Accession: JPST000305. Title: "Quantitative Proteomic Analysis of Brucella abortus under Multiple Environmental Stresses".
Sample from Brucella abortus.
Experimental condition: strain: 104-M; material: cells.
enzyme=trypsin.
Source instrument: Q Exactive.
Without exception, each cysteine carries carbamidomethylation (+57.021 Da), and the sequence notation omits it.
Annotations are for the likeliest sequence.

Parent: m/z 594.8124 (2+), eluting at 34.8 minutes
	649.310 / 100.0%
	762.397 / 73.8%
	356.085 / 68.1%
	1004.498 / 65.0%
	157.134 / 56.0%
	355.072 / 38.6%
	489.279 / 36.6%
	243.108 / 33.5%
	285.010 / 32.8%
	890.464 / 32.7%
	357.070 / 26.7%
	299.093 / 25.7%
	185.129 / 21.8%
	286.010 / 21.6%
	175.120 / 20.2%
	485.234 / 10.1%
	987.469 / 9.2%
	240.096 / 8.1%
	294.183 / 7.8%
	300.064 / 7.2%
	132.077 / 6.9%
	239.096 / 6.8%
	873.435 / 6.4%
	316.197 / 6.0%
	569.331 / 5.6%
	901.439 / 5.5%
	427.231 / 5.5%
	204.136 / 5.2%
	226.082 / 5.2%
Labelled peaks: {"157.134": "a2", "175.120": "y1", "185.129": "b2", "243.108": "int NQ", "427.231": "b4", "489.279": "y5", "649.310": "y6", "762.397": "y7", "873.435": "y8-NH3", "987.469": "y9-NH3", "1004.498": "y9"}
Suggested sequence: AINQLCGSGLR
Assignment confidence: 0.99
Mods: only the fixed ones | Chemical formula: C48H85N17O16S | Mass error: +1.8 ppm | Share of listed intensity explained: 57% | Cleavages seen: 5 of 10 | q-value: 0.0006 | Specificity: one end was not made by the enzyme | Order not fixed by the main ion series: A1-I2, N3-Q4, G7-L10